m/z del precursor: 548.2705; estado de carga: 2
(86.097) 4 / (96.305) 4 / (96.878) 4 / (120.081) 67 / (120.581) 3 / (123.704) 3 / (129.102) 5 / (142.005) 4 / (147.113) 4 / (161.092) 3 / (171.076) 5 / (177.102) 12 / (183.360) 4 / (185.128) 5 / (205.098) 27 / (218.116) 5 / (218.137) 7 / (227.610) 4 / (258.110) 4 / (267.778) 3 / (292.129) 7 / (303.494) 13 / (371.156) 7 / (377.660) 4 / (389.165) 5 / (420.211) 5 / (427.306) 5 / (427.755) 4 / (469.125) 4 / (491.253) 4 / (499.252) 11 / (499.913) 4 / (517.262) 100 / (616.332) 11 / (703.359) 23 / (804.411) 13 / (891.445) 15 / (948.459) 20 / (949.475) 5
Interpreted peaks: 517.262 [y(5)], 120.081 [imm(F)], 205.098 [b(2)], 703.359 [y(7)], 948.459 [y(10)], 891.445 [y(9)], 804.411 [y(8)], 177.102 [a(2)], 616.332 [y(6)], 499.252 [y(5)-H2O], 292.129 [b(3)], 371.156 [internal PGSE], 420.211 [y(4)], 129.102 [y(1)-H2O], 147.113 [y(1)]
Candidates, best first:
- FGSTSVPGSEK	0.99
Modified residues: none
Calculated monoisotopic mass: 1094.5244 Da
Explained intensity: 75%
Bond coverage: 8 of 10
Source protein: Putative hydroxypyruvate isomerase (Gip, P36951)
Residues: 74-84
Precursor neutral mass: 1094.526 Da

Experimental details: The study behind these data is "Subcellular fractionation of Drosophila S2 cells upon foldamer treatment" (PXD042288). The sample was prepared from Drosophila melanogaster. Cells were separated with a subcellular protein fractionation kit with an adapted MNase step, then digested by iST with SP3. Peptides were run on nanoLC C18 with a 50-min gradient and DDA on a Q Exactive HF or Orbitrap Exploris 480. The sample: material: cultured cells; medium: Schneider's Drosophila medium; time: 48 h. The digest was prepared with trypsin. MS instrument: Q Exactive HF | fragmentation: HCD.